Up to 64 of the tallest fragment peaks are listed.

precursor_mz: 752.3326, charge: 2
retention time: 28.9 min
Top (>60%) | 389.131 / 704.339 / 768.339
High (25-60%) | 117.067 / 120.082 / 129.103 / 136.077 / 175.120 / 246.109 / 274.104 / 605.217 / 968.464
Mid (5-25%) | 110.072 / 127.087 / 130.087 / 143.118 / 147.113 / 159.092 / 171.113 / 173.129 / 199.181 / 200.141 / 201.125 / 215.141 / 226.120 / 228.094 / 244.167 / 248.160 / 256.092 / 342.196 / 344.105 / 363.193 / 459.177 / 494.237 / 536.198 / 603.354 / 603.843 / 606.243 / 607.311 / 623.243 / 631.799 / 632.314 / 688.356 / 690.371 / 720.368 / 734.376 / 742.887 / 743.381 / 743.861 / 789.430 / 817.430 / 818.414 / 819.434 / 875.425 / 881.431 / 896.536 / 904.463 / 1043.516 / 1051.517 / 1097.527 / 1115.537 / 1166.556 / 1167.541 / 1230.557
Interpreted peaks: 175.120 -> y1 +R; 768.339 -> y6; 881.431 -> y7 +L; 968.464 -> y8 +S; 1115.537 -> y9 +F; 1230.557 -> y10 +D; 274.104 -> b2 +(cam)-SE; 389.131 -> b3 +D; 536.198 -> b4 +F; 623.243 -> b5 +S; 704.339 -> y6-64; 817.430 -> y7-64; 904.463 -> y8-64; 1097.527 -> y9-18; 1166.556 -> y10-64; 256.092 -> b2-18; 605.217 -> b5-18; 117.067 -> a1; 246.109 -> a2; 173.129 -> internal SL-28; 201.125 -> internal SL; 120.082 -> immonium F; 136.077 -> immonium Y
ID: (cam)-SEDFSLPAYM(ox)DR
Confidence: low, 55%
Runners-up: (cam)-SEDFSLP(ox)AYMDR [very low, 15%]
Same sequence; the site is what is uncertain.
Neutral mass: 1502.651 Da

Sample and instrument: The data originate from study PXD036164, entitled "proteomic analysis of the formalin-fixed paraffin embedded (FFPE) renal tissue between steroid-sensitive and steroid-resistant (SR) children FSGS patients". The sample was prepared from Homo sapiens. Recorded for this sample: material: kidney biopsy, formalin-fixed paraffin-embedded; clinical group: focal segmental glomerulosclerosis (children). Digestion was done with trypsin. Acquired on Q Exactive HF with HCD.